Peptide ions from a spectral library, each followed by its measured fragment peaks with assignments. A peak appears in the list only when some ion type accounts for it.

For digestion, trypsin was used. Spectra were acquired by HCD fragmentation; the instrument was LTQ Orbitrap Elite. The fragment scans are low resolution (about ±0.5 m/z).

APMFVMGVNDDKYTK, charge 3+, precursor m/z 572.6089
141.1 19 a2
147.1 11 y1
169.1 17 b2
442.4 12 y7^2
447.3 7 b4
520.5 18 y9^2
539.4 8 y4
546.3 9 b5
549.2 100 y14^3
586.0 33 y10^2
635.6 32 y11^2
709.1 49 y12^2
734.4 8 b7
769.4 8 y6
774.6 42 y13^2
823.2 9 y14^2
833.5 14 b8
883.5 21 y7
884.4 10 y7 iso1
1039.6 20 y9
1040.5 11 y9 iso1
1170.6 17 y10
1171.6 9 y10 iso1
Match probability: 99%

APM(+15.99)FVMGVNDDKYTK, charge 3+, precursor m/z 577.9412
147.0 7 y1
169.1 7 b2
327.7 7 y5^2
442.4 14 y7^2
463.2 6 b4
520.4 8 y9^2
539.3 6 y4
554.7 100 y14^3
562.2 6 b5
586.0 10 y10^2
709.2 12 y12^2
750.5 20 b7
751.4 9 b7 iso1
782.6 24 y13^2
831.1 7 y14^2
883.5 15 y7
884.4 9 y7 iso1
1039.6 9 y9
1040.6 6 y9 iso1
Match probability: 85%
Also possible: APMFVM(+15.99)GVNDDKYTK (prob. 10%)